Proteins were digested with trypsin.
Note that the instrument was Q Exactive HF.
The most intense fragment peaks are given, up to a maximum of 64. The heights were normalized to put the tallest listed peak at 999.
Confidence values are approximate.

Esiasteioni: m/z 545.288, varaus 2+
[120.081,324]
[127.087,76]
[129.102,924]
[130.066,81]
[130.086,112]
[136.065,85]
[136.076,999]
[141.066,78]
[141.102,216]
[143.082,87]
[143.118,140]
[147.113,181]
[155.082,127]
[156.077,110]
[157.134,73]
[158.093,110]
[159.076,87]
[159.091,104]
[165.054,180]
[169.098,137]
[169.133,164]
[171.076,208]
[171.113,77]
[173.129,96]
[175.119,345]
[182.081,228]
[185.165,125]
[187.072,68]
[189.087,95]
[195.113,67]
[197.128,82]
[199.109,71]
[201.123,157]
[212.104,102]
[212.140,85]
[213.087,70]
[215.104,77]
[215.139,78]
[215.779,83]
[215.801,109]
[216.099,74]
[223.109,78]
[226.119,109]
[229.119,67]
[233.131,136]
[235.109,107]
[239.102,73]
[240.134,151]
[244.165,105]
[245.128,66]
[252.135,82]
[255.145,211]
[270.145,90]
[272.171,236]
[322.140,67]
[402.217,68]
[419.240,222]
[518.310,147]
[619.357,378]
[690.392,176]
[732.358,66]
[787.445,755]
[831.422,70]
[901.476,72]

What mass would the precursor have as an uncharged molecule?
It is 1088.561 Da, since (m/z − 1.00728) × 2 gives that value.

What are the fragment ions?
- 175.12: y1
- 272.17: y2
- 419.24: y3
- 518.31: y4
- 619.36: y5
- 690.39: y6
- 787.45: y7
- 189.09: b2
- 158.09: y1-NH3
- 255.15: y2-NH3
- 402.22: y3-NH3
- 171.08: b2-H2O
- 252.14: int. PAT-H2O
- 270.15: int. PAT
- 120.08: immonium F

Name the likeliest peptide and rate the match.
STNPATVFPR - 0.99

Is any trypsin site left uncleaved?
There are none.

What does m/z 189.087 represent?
At m/z 189.087 the ion is b2, which denotes the first 2 residues (ST), charge 1+.

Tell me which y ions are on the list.
y1, y2, y3, y4, y5, y6 and y7.

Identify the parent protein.
Cell division control protein (ABL_04059, A0A100IHG6, Aspergillus niger), residues 9 to 18 (shared; other genes: 4).